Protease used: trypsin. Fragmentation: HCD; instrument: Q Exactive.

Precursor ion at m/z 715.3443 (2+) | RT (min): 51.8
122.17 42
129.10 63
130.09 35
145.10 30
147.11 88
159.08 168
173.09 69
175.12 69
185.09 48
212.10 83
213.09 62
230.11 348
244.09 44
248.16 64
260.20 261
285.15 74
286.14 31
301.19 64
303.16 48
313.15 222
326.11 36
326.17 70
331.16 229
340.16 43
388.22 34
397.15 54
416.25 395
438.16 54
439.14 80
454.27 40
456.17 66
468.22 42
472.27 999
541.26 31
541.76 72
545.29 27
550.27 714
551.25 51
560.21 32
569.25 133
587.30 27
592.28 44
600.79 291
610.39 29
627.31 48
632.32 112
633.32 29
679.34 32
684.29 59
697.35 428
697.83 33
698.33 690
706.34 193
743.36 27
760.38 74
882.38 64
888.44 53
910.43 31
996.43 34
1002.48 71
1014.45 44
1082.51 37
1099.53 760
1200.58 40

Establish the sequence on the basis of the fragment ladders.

The neutral mass is 1428.674 Da for the 2+ precursor at m/z 715.3443.

y ladder from the C-terminus, baseline water + proton = 19.018:
y1 147.11: +128.09 = K
y2 248.16: +101.05 = T
y4 416.25: +168.09 = possibly A + P
y5 545.29: +129.04 = E
y6 632.32: +87.03 = S
y7 760.38: +128.06 = Q
y8 888.44: +128.06 = Q
y9 1002.48: +114.04 = N
y10 1099.53: +97.05 = P
y11 1200.58: +101.05 = T
End of the y ladder to MH+: 229.10 = possibly Q + T

In the b series, reading runs from the N-terminus and begins at a proton (1.007):
b2 159.08: +158.07 = possibly A + S, or G + T
b3 230.11: +71.03 = A
b4 331.16: +101.05 = T
b 1014.45: +683.29 = residues not identified by this step

What the steps support is [158.07 Da]ATPNQQSE[168.09 Da]TK; they leave the rest open.

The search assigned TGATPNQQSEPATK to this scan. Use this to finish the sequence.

The gap of 158.07 is TG, calculated 158.069.
The gap of 168.09 is PA, calculated 168.090.
The whole peptide comes to 1428.684 Da, against 1428.674 measured.

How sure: 99%
Assignments:
129.10  y1-H2O+
130.09  y1-NH3+
145.10  int AT-CO
147.11  y1+
159.08  b2+
173.09  int AT
212.10  b3-H2O+
230.11  b3+
248.16  y2+
301.19  y3-H2O+
303.16  a4+
313.15  b4-H2O+
331.16  b4+
340.16  int PNQ
416.25  y4+
468.22  int PNQQ
541.26  y10-H2O++
541.76  y10-NH3++
545.29  y5+
550.27  y10++
592.28  y11-NH3++
600.79  y11++
627.31  y12-H2O++
632.32  y6+
684.29  int PNQQSE
706.34  p-H2O++
743.36  y7-NH3+
760.38  y7+
888.44  y8+
996.43  b10-H2O+
1002.48  y9+
1014.45  b10+
1082.51  y10-NH3+
1099.53  y10+
1200.58  y11+